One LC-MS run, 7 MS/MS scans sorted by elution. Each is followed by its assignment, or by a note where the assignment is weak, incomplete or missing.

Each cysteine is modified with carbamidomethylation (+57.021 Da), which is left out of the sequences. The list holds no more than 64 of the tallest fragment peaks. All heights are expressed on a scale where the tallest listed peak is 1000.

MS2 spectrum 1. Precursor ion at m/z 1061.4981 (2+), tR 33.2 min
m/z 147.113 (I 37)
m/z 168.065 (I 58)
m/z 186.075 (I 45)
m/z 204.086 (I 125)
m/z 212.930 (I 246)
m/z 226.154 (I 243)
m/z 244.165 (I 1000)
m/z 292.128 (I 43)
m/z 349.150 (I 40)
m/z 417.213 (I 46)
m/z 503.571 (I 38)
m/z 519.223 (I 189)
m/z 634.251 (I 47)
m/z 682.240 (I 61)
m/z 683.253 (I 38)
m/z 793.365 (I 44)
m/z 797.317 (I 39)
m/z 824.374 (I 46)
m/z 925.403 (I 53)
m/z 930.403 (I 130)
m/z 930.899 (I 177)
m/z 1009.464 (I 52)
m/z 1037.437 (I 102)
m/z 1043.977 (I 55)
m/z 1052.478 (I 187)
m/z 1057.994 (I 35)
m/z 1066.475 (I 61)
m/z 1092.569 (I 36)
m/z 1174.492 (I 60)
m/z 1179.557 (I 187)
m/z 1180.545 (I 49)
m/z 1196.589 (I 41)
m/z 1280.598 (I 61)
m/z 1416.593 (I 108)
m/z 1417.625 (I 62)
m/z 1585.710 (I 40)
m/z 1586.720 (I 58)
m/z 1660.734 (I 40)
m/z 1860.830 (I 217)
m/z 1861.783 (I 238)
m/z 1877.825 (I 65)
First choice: QYGIGANHGQGIKYDCDPK at M+1 - very likely
Formula: C91H137N27O30S; Monoisotopic mass: 2119.9745 Da; Observed mass: 2120.982 Da (M+1 peak)
What each peak is:
m/z 147.113 (I 37) y1
m/z 168.065 (I 58) n/a
m/z 186.075 (I 45) n/a
m/z 204.086 (I 125) n/a
m/z 212.930 (I 246) n/a
m/z 226.154 (I 243) y2-H2O
m/z 244.165 (I 1000) y2
m/z 292.128 (I 43) b2
m/z 349.150 (I 40) b3
m/z 417.213 (I 46) n/a
m/z 503.571 (I 38) n/a
m/z 519.223 (I 189) y4
m/z 634.251 (I 47) y5
m/z 682.240 (I 61) n/a
m/z 683.253 (I 38) n/a
m/z 793.365 (I 44) b15-NH3++
m/z 797.317 (I 39) y6
m/z 824.374 (I 46) b8-NH3
m/z 925.403 (I 53) y7
m/z 930.403 (I 130) b17-H2O++
m/z 930.899 (I 177) b17-NH3++
m/z 1009.464 (I 52) b10-NH3
m/z 1037.437 (I 102) n/a
m/z 1043.977 (I 55) n/a
m/z 1052.478 (I 187) prec-NH3++
m/z 1057.994 (I 35) n/a
m/z 1066.475 (I 61) b11-NH3
m/z 1092.569 (I 36) n/a
m/z 1174.492 (I 60) n/a
m/z 1179.557 (I 187) b12-NH3
m/z 1180.545 (I 49) n/a
m/z 1196.589 (I 41) b12
m/z 1280.598 (I 61) y11
m/z 1416.593 (I 108) n/a
m/z 1417.625 (I 62) n/a
m/z 1585.710 (I 40) n/a
m/z 1586.720 (I 58) n/a
m/z 1660.734 (I 40) n/a
m/z 1860.830 (I 217) n/a
m/z 1861.783 (I 238) n/a
m/z 1877.825 (I 65) b17

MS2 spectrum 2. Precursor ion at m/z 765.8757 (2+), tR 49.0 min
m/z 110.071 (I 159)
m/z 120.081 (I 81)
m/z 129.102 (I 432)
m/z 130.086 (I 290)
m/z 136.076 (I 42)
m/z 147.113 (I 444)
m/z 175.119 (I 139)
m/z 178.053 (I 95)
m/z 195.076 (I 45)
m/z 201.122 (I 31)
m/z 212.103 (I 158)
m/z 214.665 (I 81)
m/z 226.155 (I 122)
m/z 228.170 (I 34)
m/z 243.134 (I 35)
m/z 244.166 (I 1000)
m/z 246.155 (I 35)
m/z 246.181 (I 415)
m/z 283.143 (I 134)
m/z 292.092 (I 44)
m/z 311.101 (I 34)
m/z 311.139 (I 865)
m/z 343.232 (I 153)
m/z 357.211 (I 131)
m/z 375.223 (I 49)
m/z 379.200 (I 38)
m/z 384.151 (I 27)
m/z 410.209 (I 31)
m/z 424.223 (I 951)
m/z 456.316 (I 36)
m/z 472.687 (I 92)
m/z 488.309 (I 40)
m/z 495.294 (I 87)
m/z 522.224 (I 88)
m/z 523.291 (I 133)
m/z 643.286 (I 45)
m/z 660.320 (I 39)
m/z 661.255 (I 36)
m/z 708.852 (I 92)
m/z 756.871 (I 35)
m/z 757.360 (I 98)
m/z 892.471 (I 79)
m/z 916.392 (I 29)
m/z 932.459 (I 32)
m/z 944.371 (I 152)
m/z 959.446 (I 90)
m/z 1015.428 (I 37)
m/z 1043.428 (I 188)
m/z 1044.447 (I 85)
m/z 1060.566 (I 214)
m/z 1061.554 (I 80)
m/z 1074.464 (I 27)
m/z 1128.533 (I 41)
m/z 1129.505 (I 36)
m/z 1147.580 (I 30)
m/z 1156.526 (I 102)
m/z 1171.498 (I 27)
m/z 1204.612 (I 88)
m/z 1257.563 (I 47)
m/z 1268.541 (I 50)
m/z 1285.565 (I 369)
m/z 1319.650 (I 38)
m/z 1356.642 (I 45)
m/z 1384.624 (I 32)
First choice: NPDGSPAPGEVIEVK plus a sodium ion in place of a proton (+21.982 Da), site not determined - very likely
Observed mass: 1529.737 Da
What each peak is:
m/z 110.071 (I 159) n/a
m/z 120.081 (I 81) n/a
m/z 129.102 (I 432) y1-H2O
m/z 130.086 (I 290) y1-NH3
m/z 136.076 (I 42) n/a
m/z 147.113 (I 444) y1
m/z 175.119 (I 139) n/a
m/z 178.053 (I 95) n/a
m/z 195.076 (I 45) b2-NH3
m/z 201.122 (I 31) n/a
m/z 212.103 (I 158) b2
m/z 214.665 (I 81) n/a
m/z 226.155 (I 122) n/a
m/z 228.170 (I 34) y2-H2O
m/z 243.134 (I 35) n/a
m/z 244.166 (I 1000) n/a
m/z 246.155 (I 35) n/a
m/z 246.181 (I 415) y2
m/z 283.143 (I 134) n/a
m/z 292.092 (I 44) n/a
m/z 311.101 (I 34) n/a
m/z 311.139 (I 865) n/a
m/z 343.232 (I 153) n/a
m/z 357.211 (I 131) y3-H2O
m/z 375.223 (I 49) y3
m/z 379.200 (I 38) n/a
m/z 384.151 (I 27) b4
m/z 410.209 (I 31) n/a
m/z 424.223 (I 951) n/a
m/z 456.316 (I 36) n/a
m/z 472.687 (I 92) n/a
m/z 488.309 (I 40) y4
m/z 495.294 (I 87) n/a
m/z 522.224 (I 88) n/a
m/z 523.291 (I 133) n/a
m/z 643.286 (I 45) n/a
m/z 660.320 (I 39) y13++
m/z 661.255 (I 36) n/a
m/z 708.852 (I 92) y14++
m/z 756.871 (I 35) prec-H2O++
m/z 757.360 (I 98) prec-NH3++
m/z 892.471 (I 79) y8
m/z 916.392 (I 29) n/a
m/z 932.459 (I 32) n/a
m/z 944.371 (I 152) b10
m/z 959.446 (I 90) n/a
m/z 1015.428 (I 37) n/a
m/z 1043.428 (I 188) b11
m/z 1044.447 (I 85) n/a
m/z 1060.566 (I 214) y10
m/z 1061.554 (I 80) n/a
m/z 1074.464 (I 27) n/a
m/z 1128.533 (I 41) a12
m/z 1129.505 (I 36) n/a
m/z 1147.580 (I 30) y11
m/z 1156.526 (I 102) b12
m/z 1171.498 (I 27) n/a
m/z 1204.612 (I 88) y12
m/z 1257.563 (I 47) a13
m/z 1268.541 (I 50) b13-NH3
m/z 1285.565 (I 369) b13
m/z 1319.650 (I 38) y13
m/z 1356.642 (I 45) a14
m/z 1384.624 (I 32) b14

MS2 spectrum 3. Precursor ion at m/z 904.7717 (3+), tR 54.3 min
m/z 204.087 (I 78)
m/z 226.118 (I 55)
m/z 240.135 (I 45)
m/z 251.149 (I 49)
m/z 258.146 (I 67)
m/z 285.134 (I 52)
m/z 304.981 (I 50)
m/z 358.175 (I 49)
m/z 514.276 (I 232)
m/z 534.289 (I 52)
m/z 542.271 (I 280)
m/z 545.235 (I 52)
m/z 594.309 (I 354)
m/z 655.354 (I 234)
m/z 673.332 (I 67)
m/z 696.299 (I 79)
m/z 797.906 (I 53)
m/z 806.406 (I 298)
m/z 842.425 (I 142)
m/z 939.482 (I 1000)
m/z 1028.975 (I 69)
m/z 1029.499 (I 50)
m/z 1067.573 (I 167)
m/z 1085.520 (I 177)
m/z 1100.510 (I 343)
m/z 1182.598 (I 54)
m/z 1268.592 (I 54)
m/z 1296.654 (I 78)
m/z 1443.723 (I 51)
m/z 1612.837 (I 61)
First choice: GVTFHIGDSADPAFNDKPTFPHGQR at M+1 - very likely
Formula: C121H175N35O37; Monoisotopic mass: 2710.2888 Da; Observed mass: 2711.293 Da (M+1 peak)
What each peak is:
m/z 204.087 (I 78) n/a
m/z 226.118 (I 55) n/a
m/z 240.135 (I 45) b3-H2O
m/z 251.149 (I 49) internal HI
m/z 258.146 (I 67) b3
m/z 285.134 (I 52) internal FH
m/z 304.981 (I 50) n/a
m/z 358.175 (I 49) internal NDK
m/z 514.276 (I 232) a5
m/z 534.289 (I 52) y9++
m/z 542.271 (I 280) b5
m/z 545.235 (I 52) internal PAFND
m/z 594.309 (I 354) y5
m/z 655.354 (I 234) b6
m/z 673.332 (I 67) internal PAFNDK
m/z 696.299 (I 79) n/a
m/z 797.906 (I 53) n/a
m/z 806.406 (I 298) y14++
m/z 842.425 (I 142) y7
m/z 939.482 (I 1000) y8
m/z 1028.975 (I 69) y19++
m/z 1029.499 (I 50) n/a
m/z 1067.573 (I 167) y9
m/z 1085.520 (I 177) y20++
m/z 1100.510 (I 343) b11
m/z 1182.598 (I 54) y10
m/z 1268.592 (I 54) b13
m/z 1296.654 (I 78) y11
m/z 1443.723 (I 51) y12
m/z 1612.837 (I 61) n/a

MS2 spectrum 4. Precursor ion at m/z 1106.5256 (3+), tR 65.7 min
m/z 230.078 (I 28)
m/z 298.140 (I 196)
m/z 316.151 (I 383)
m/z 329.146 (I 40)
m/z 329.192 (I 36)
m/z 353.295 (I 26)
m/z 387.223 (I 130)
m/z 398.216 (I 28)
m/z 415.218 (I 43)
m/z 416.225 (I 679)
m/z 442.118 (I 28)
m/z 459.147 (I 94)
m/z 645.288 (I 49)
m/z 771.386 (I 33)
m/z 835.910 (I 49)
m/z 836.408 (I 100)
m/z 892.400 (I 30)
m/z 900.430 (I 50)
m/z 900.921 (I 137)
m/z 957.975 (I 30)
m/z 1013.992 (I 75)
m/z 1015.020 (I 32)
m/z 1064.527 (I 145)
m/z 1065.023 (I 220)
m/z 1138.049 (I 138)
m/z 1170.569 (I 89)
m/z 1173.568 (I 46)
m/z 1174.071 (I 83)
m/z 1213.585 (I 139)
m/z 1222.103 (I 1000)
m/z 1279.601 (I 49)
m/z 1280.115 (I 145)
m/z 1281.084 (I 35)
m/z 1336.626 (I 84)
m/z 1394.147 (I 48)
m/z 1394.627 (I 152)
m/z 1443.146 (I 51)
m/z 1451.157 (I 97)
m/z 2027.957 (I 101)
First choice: VTDVNDNDPAFTNIEENTRPSVLENDSPGR at M+2 - near certain
Formula: C137H215N41O55; Monoisotopic mass: 3314.5287 Da; Observed mass: 3316.555 Da (M+2 peak)
What each peak is:
m/z 230.078 (I 28) internal ND
m/z 298.140 (I 196) b3-H2O
m/z 316.151 (I 383) b3
m/z 329.146 (I 40) internal DVN
m/z 329.192 (I 36) y3
m/z 353.295 (I 26) n/a
m/z 387.223 (I 130) a4
m/z 398.216 (I 28) y4-H2O
m/z 415.218 (I 43) b4
m/z 416.225 (I 679) y4
m/z 442.118 (I 28) n/a
m/z 459.147 (I 94) internal NDND
m/z 645.288 (I 49) y6
m/z 771.386 (I 33) y14++
m/z 835.910 (I 49) y15++
m/z 836.408 (I 100) y15++ isotope
m/z 892.400 (I 30) n/a
m/z 900.430 (I 50) y16++
m/z 900.921 (I 137) n/a
m/z 957.975 (I 30) n/a
m/z 1013.992 (I 75) y18++
m/z 1015.020 (I 32) n/a
m/z 1064.527 (I 145) y19++
m/z 1065.023 (I 220) y19++ isotope
m/z 1138.049 (I 138) y20++
m/z 1170.569 (I 89) y11
m/z 1173.568 (I 46) y21++
m/z 1174.071 (I 83) y21++ isotope
m/z 1213.585 (I 139) y22-NH3++
m/z 1222.103 (I 1000) y22++
m/z 1279.601 (I 49) y23++
m/z 1280.115 (I 145) n/a
m/z 1281.084 (I 35) n/a
m/z 1336.626 (I 84) y24++
m/z 1394.147 (I 48) y25++
m/z 1394.627 (I 152) n/a
m/z 1443.146 (I 51) n/a
m/z 1451.157 (I 97) y26++
m/z 2027.957 (I 101) n/a

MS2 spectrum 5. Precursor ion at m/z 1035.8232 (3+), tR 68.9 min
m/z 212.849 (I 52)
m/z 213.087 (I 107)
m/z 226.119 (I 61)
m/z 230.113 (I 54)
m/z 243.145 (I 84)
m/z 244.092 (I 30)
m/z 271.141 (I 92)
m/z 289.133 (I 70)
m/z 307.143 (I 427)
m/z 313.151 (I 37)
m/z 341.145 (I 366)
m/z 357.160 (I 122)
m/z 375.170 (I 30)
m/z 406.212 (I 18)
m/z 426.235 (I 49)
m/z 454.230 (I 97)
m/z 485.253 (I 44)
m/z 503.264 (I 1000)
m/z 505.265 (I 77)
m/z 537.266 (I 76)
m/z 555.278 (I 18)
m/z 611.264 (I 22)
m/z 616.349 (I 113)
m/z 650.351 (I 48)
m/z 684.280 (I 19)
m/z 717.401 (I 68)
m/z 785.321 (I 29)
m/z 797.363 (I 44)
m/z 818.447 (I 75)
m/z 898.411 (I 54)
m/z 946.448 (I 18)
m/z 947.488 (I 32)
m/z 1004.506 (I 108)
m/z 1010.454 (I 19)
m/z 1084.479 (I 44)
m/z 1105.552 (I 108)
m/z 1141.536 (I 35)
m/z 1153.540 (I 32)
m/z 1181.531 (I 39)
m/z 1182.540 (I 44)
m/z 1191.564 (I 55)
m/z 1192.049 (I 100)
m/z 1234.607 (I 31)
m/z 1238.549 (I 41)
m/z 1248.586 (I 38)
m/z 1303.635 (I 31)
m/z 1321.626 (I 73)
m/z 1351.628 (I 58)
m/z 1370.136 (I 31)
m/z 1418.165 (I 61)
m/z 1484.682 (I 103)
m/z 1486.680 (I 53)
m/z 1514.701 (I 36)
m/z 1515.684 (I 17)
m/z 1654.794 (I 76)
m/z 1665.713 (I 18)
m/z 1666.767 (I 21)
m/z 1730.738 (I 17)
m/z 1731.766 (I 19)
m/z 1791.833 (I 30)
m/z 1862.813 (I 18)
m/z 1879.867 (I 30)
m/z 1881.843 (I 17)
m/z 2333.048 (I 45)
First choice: no reliable match
Observed mass: 3104.448 Da

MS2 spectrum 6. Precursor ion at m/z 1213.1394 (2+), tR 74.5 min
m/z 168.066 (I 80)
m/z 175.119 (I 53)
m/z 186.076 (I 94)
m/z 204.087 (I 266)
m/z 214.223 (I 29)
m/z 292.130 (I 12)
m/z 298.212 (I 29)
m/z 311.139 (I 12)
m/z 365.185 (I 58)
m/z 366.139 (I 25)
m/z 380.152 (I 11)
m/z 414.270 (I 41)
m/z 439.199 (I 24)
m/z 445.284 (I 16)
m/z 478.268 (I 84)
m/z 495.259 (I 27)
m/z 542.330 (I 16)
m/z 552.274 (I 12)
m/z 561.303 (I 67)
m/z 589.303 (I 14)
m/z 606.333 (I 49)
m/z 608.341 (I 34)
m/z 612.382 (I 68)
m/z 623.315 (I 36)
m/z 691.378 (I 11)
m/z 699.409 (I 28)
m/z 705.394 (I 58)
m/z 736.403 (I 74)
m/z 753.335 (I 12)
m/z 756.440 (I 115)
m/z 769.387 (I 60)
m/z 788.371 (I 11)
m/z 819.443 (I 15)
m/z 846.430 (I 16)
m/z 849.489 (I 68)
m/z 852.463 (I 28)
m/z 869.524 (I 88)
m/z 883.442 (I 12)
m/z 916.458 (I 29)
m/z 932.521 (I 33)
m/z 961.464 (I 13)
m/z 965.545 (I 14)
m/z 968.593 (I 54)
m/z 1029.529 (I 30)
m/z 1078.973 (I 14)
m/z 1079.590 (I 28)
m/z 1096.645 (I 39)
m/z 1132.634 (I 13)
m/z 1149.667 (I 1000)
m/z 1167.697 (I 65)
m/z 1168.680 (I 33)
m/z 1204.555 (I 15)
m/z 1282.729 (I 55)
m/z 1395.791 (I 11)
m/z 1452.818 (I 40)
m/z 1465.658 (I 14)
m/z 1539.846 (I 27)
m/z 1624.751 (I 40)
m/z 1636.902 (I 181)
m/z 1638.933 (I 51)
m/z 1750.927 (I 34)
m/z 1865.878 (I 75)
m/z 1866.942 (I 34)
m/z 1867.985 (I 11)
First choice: ITGTSVDNPSGLDAQVLGSPQLVR at M+1 - near certain
Formula: C103H174N30O37; Monoisotopic mass: 2423.2656 Da; Observed mass: 2424.264 Da (M+1 peak)
What each peak is:
m/z 168.066 (I 80) n/a
m/z 175.119 (I 53) y1
m/z 186.076 (I 94) n/a
m/z 204.087 (I 266) n/a
m/z 214.223 (I 29) n/a
m/z 292.130 (I 12) n/a
m/z 298.212 (I 29) n/a
m/z 311.139 (I 12) n/a
m/z 365.185 (I 58) n/a
m/z 366.139 (I 25) n/a
m/z 380.152 (I 11) n/a
m/z 414.270 (I 41) n/a
m/z 439.199 (I 24) n/a
m/z 445.284 (I 16) n/a
m/z 478.268 (I 84) n/a
m/z 495.259 (I 27) n/a
m/z 542.330 (I 16) n/a
m/z 552.274 (I 12) n/a
m/z 561.303 (I 67) n/a
m/z 589.303 (I 14) n/a
m/z 606.333 (I 49) n/a
m/z 608.341 (I 34) n/a
m/z 612.382 (I 68) y5
m/z 623.315 (I 36) n/a
m/z 691.378 (I 11) n/a
m/z 699.409 (I 28) y6
m/z 705.394 (I 58) n/a
m/z 736.403 (I 74) n/a
m/z 753.335 (I 12) n/a
m/z 756.440 (I 115) y7
m/z 769.387 (I 60) n/a
m/z 788.371 (I 11) b8
m/z 819.443 (I 15) n/a
m/z 846.430 (I 16) n/a
m/z 849.489 (I 68) n/a
m/z 852.463 (I 28) n/a
m/z 869.524 (I 88) y8
m/z 883.442 (I 12) n/a
m/z 916.458 (I 29) n/a
m/z 932.521 (I 33) n/a
m/z 961.464 (I 13) n/a
m/z 965.545 (I 14) n/a
m/z 968.593 (I 54) y9
m/z 1029.529 (I 30) n/a
m/z 1078.973 (I 14) n/a
m/z 1079.590 (I 28) n/a
m/z 1096.645 (I 39) y10
m/z 1132.634 (I 13) n/a
m/z 1149.667 (I 1000) y11-H2O
m/z 1167.697 (I 65) y11
m/z 1168.680 (I 33) n/a
m/z 1204.555 (I 15) n/a
m/z 1282.729 (I 55) y12
m/z 1395.791 (I 11) y13
m/z 1452.818 (I 40) y14
m/z 1465.658 (I 14) n/a
m/z 1539.846 (I 27) y15
m/z 1624.751 (I 40) n/a
m/z 1636.902 (I 181) y16
m/z 1638.933 (I 51) n/a
m/z 1750.927 (I 34) y17
m/z 1865.878 (I 75) n/a
m/z 1866.942 (I 34) n/a
m/z 1867.985 (I 11) n/a

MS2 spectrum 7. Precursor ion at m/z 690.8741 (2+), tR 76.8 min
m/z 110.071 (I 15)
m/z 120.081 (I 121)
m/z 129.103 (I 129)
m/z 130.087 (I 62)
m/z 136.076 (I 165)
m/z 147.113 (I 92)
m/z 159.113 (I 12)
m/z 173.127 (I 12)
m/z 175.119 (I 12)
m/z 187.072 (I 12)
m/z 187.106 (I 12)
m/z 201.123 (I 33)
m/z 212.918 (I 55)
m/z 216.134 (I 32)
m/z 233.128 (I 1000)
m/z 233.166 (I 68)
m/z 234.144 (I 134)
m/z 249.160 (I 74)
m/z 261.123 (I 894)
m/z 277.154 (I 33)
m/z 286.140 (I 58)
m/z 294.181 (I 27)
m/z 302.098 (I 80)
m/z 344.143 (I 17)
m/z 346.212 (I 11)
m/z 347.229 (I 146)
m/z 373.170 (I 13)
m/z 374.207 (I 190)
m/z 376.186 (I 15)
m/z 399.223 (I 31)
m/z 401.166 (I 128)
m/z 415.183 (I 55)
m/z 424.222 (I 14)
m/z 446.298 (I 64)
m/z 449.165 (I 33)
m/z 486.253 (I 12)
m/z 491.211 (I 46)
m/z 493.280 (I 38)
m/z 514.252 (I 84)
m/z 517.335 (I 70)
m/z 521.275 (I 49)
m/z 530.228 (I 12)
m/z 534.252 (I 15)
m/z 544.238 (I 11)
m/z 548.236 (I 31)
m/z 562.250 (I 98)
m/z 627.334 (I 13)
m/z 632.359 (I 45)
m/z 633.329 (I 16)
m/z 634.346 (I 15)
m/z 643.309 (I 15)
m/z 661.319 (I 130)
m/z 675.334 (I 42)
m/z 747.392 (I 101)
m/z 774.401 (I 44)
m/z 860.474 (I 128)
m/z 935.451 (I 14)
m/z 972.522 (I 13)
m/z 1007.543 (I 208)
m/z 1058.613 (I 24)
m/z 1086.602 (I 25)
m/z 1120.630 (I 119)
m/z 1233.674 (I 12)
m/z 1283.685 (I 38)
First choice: PYIFIDDAVISK - near certain
Formula: C66H101N13O19; Monoisotopic mass: 1379.7337 Da; Observed mass: 1379.734 Da
What each peak is:
m/z 110.071 (I 15) n/a
m/z 120.081 (I 121) immonium F
m/z 129.103 (I 129) y1-H2O
m/z 130.087 (I 62) y1-NH3
m/z 136.076 (I 165) immonium Y
m/z 147.113 (I 92) y1
m/z 159.113 (I 12) n/a
m/z 173.127 (I 12) internal IS-CO
m/z 175.119 (I 12) n/a
m/z 187.072 (I 12) internal DA
m/z 187.106 (I 12) n/a
m/z 201.123 (I 33) internal IS
m/z 212.918 (I 55) n/a
m/z 216.134 (I 32) y2-H2O
m/z 233.128 (I 1000) a2
m/z 233.166 (I 68) n/a
m/z 234.144 (I 134) y2
m/z 249.160 (I 74) internal YI-CO
m/z 261.123 (I 894) b2
m/z 277.154 (I 33) internal YI
m/z 286.140 (I 58) internal DAV
m/z 294.181 (I 27) n/a
m/z 302.098 (I 80) internal DDA
m/z 344.143 (I 17) internal IDD
m/z 346.212 (I 11) a3
m/z 347.229 (I 146) y3
m/z 373.170 (I 13) n/a
m/z 374.207 (I 190) b3
m/z 376.186 (I 15) internal FID
m/z 399.223 (I 31) internal DAVI
m/z 401.166 (I 128) internal DDAV
m/z 415.183 (I 55) internal IDDA
m/z 424.222 (I 14) internal YIF
m/z 446.298 (I 64) y4
m/z 449.165 (I 33) n/a
m/z 486.253 (I 12) n/a
m/z 491.211 (I 46) internal FIDD
m/z 493.280 (I 38) a4
m/z 514.252 (I 84) n/a
m/z 517.335 (I 70) y5
m/z 521.275 (I 49) b4
m/z 530.228 (I 12) n/a
m/z 534.252 (I 15) n/a
m/z 544.238 (I 11) n/a
m/z 548.236 (I 31) n/a
m/z 562.250 (I 98) n/a
m/z 627.334 (I 13) n/a
m/z 632.359 (I 45) y6
m/z 633.329 (I 16) n/a
m/z 634.346 (I 15) n/a
m/z 643.309 (I 15) n/a
m/z 661.319 (I 130) n/a
m/z 675.334 (I 42) n/a
m/z 747.392 (I 101) y7
m/z 774.401 (I 44) n/a
m/z 860.474 (I 128) y8
m/z 935.451 (I 14) b8
m/z 972.522 (I 13) n/a
m/z 1007.543 (I 208) y9
m/z 1058.613 (I 24) n/a
m/z 1086.602 (I 25) n/a
m/z 1120.630 (I 119) y10
m/z 1233.674 (I 12) n/a
m/z 1283.685 (I 38) y11

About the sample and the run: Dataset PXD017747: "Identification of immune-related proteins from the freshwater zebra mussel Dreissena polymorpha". The biological source of the sample is Dreissena polymorpha. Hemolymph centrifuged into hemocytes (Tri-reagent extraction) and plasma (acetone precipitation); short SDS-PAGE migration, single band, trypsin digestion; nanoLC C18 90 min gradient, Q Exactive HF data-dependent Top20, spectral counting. Protease used: trypsin. The experiment used Q Exactive HF as its mass spectrometer.